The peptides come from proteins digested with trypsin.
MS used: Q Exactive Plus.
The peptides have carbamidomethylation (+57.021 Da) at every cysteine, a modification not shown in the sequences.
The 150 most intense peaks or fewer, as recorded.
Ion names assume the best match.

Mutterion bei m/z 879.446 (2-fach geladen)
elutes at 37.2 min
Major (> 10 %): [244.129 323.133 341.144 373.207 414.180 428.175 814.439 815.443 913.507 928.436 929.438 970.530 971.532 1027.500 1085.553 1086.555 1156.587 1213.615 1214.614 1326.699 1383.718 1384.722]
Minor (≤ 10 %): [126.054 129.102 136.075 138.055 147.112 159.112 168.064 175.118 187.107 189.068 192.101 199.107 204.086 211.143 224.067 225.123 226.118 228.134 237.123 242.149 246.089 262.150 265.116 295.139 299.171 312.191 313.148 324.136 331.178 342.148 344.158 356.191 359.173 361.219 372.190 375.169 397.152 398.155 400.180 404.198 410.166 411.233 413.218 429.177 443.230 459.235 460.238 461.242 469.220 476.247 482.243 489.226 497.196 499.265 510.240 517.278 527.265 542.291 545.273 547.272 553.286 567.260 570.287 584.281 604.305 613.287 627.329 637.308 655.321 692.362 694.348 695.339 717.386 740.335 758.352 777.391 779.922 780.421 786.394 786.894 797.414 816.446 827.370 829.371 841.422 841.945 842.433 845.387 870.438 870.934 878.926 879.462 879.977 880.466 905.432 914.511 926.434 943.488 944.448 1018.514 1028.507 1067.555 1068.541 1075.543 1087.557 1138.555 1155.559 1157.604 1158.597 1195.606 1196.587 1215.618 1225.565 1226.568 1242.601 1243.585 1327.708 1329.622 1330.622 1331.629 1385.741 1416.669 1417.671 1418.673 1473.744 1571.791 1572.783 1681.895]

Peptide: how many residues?
It contains 18 residues.

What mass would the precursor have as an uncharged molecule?
The m/z less the proton mass (1.00728), all multiplied by 2, is 1756.877 Da.

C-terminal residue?
R, that is, arginine.

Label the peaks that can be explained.
y1 +R (175.118), y2 +S (262.150), y3 +V (361.219), y4 +D (476.247), y5 +Q (604.305), y6 +L (717.386), y7 +P (814.439), y8 +V (913.507), y9 +G (970.530), y10 +N[Deamidated] (1085.553), y11 +A (1156.587), y12 +G (1213.615), y13 +L (1326.699), y14 +G (1383.718), y14++ (692.362), y16 +GM (1571.791), y16++ (786.394), b2 +SV (187.107), b3 +G (244.129), b4 +M (375.169), b6 +GL (545.273), b10 (845.387), b11 +V (944.448), y7-NH3 (797.414), y10-H2O (1067.555), y11-NH3++ (570.287), y12-H2O (1195.606), y12-NH3 (1196.587), y16-H2O++ (777.391), b3-H2O (226.118), b5-H2O (414.180), b6-H2O (527.265), b7-H2O (584.281), b8-H2O (655.321), b10-H2O (827.370), b11-H2O (926.434), a2 (159.112), a6 (517.278), precursor-H2O++ (870.438), int GM (189.068), int PL (211.143), int GLG (228.134), int LQ (242.149), int GMG (246.089), int GLGA (299.171), int GMGL (359.173), y16++ iso1 (786.894), y7 iso1 (815.443), y7 iso2 (816.446), precursor-H2O++ iso1 (870.934), y8 iso1 (914.511), y9 iso1 (971.532), y10 iso1 (1086.555), y10 iso2 (1087.557), y12 iso1 (1214.614), y12 iso2 (1215.618), y13 iso1 (1327.708), y14 iso1 (1384.722), y16 iso1 (1572.783)

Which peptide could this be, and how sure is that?
SVGMGLGAN[Deamidated]GVPLQDVSR - 99%

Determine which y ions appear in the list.
y1, y2, y3, y4, y5, y6, y7, y8, y9, y10, y11, y12, y13, y14 and y16.

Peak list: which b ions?
b2, b3, b4, b6, b10 and b11.